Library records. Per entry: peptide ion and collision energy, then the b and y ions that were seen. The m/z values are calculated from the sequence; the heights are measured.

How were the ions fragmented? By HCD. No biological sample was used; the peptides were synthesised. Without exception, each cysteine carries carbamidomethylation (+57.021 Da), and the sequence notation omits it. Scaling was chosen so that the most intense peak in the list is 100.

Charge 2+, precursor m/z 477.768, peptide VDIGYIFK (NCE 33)
[147.113 24] <y1>
[215.103 61] <b2>
[294.181 98] <y2>
[370.721 3] <y6++>
[407.265 35] <y3>
[570.329 18] <y4>
[627.350 97] <y5>
[740.434 89] <y6>
[855.461 100] <y7>

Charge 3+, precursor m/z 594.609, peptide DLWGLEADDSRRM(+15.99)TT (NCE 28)
[229.118 12] <b2>
[384.195 6] <y6++>
[415.198 4] <b3>
[441.709 3] <y7++>
[472.219 5] <b4>
[499.222 2] <y8++>
[534.741 9] <y9++>
[599.262 16] <y10++>
[655.804 15] <y11++>
[684.315 100] <y12++>
[777.354 71] <y13++>

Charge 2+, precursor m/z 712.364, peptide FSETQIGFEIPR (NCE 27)
[175.119 1] <y1>
[235.108 9] <b2>
[272.172 31] <y2>
[364.150 4] <b3>
[385.256 12] <y3>
[465.198 7] <b4>
[480.269 2] <y8++>
[514.298 9] <y4>
[530.793 2] <y9++>
[593.257 11] <b5>
[595.314 2] <y10++>
[638.830 2] <y11++>
[661.367 12] <y5>
[706.341 10] <b6>
[718.388 100] <y6>
[831.472 45] <y7>
[959.531 24] <y8>
[1039.473 3] <b9>
[1060.579 25] <y9>
[1152.557 3] <b10>
[1189.621 9] <y10>
[1276.653 6] <y11>

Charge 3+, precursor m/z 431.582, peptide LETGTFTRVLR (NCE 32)
[175.119 22] <y1>
[243.134 9] <b2>
[288.203 3] <y2>
[322.714 1] <y5++>
[387.271 3] <y3>
[396.248 3] <y6++>
[446.772 3] <y7++>
[475.283 15] <y8++>
[525.806 100] <y9++>
[590.328 47] <y10++>
[750.367 2] <b7>
[1005.536 2] <b9>

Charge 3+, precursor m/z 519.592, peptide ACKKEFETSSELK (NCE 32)
[147.113 83] <y1>
[232.075 43] <b2>
[260.197 64] <y2>
[282.155 2] <y5++>
[309.157 7] <b5++>
[332.679 7] <y6++>
[360.170 4] <b3>
[382.692 11] <b6++>
[389.239 9] <y3>
[447.213 19] <b7++>
[470.735 4] <y8++>
[476.271 32] <y4>
[488.265 6] <b4>
[497.737 12] <b8++>
[535.256 2] <y9++>
[541.253 6] <b9++>
[563.304 68] <y5>
[584.769 8] <b10++>
[599.304 24] <y10++>
[617.308 16] <b5>
[649.290 28] <b11++>
[663.351 64] <y11++>
[664.351 100] <y6>
[705.832 9] <b12++>
[743.366 25] <y12++>
[764.376 11] <b6>
[793.394 24] <y7>
[893.419 10] <b7>
[940.462 11] <y8>
[994.466 4] <b8>
[1069.505 10] <y9>
[1081.498 2] <b9>
[1168.530 2] <b10>
[1197.600 6] <y10>
[1297.573 4] <b11>

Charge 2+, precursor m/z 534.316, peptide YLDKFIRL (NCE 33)
[132.102 9] <y1>
[277.155 10] <b2>
[288.203 5] <y2>
[338.729 9] <y5++>
[392.182 6] <b3>
[396.242 16] <y6++>
[401.287 9] <y3>
[452.784 21] <y7++>
[468.769 7] <b7++>
[520.277 2] <b4>
[548.355 44] <y4>
[667.345 3] <b5>
[676.450 35] <y5>
[791.477 100] <y6>
[904.561 16] <y7>

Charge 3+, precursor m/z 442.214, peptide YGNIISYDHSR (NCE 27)
[175.119 5] <y1>
[200.109 7] <y3++>
[221.092 38] <b2>
[257.622 4] <y4++>
[262.151 11] <y2>
[335.135 33] <b3>
[339.154 14] <y5++>
[382.670 55] <y6++>
[399.210 37] <y3>
[439.212 57] <y7++>
[448.219 6] <b4>
[495.754 15] <y8++>
[514.237 25] <y4>
[552.775 9] <y9++>
[581.286 29] <y10++>
[677.300 25] <y5>
[764.332 100] <y6>
[877.416 41] <y7>
[990.500 2] <y8>

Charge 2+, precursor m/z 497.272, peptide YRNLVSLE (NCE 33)
[148.060 94] <y1>
[261.145 35] <y2>
[274.153 1] <b4++>
[320.172 5] <b2>
[323.687 2] <b5++>
[348.177 4] <y3>
[367.203 9] <b6++>
[434.215 15] <b3>
[547.299 45] <b4>
[646.367 65] <b5>
[733.399 100] <b6>
[846.483 30] <b7>

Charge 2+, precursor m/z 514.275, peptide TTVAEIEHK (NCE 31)
[147.113 6] <y1>
[203.103 44] <b2>
[302.171 6] <b3>
[363.693 4] <y6++>
[373.208 4] <b4>
[413.227 32] <y7++>
[463.751 11] <y8++>
[502.251 2] <b5>
[526.298 16] <y4>
[655.341 29] <y5>
[726.378 100] <y6>
[825.446 86] <y7>
[881.436 1] <b8>
[926.494 5] <y8>

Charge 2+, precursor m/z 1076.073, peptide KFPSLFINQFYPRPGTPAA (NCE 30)
[258.145 4] <y3>
[276.171 4] <b2>
[513.267 3] <y6>
[573.340 4] <b5>
[669.368 2] <y7>
[720.408 3] <b6>
[766.421 24] <y8>
[833.492 4] <b7>
[929.484 15] <y9>
[938.491 19] <y17++>
[947.504 5] <b16++>
[1012.025 4] <y18++>
[1076.552 100] <y10>
[1204.611 8] <y11>
[1222.662 2] <b10>
[1318.654 11] <y12>
[1431.738 4] <y13>
[1578.806 2] <y14>